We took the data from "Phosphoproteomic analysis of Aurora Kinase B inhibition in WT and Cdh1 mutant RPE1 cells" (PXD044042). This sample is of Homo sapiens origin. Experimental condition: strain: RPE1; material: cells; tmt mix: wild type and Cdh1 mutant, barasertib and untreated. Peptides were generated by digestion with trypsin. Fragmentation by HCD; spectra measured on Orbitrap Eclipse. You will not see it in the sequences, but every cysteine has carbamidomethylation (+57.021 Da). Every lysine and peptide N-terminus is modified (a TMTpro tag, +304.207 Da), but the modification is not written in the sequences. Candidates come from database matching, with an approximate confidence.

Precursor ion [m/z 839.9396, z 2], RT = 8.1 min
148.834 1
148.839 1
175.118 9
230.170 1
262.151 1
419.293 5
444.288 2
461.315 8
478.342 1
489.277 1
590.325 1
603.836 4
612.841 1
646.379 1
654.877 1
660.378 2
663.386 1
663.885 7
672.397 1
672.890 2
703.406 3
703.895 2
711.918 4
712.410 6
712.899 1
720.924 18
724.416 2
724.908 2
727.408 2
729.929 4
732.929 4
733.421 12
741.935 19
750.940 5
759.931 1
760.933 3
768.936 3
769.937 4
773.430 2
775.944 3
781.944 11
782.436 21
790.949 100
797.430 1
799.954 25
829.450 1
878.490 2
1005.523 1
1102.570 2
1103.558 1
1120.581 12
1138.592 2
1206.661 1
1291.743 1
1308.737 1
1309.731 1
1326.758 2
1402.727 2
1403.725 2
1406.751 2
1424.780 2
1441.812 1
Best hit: RPGHGS[Phospho]LTNISR (0.99)
Elemental formula: C61[13C]7H117N22[15N]2O23P
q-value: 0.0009
Organism: Homo sapiens
Measured neutral mass: 1677.865 Da
Residues whose order the peaks leave open: P2-S6, N9-I10
Identified fragments: 790.95 -> precursor-H3PO4^2+; 1120.58 -> y11-H3PO4; 175.12 -> y1; 461.32 -> b1; 603.84 -> b9-H3PO4^2+; 703.41 -> y6; 878.49 -> b6-H3PO4; 703.90 -> b11-H3PO4^2+; 660.38 -> b10-H3PO4^2+; 262.15 -> y2; 829.45 -> y8-H3PO4; 590.33 -> y5; 1206.66 -> b9-H3PO4; 489.28 -> y4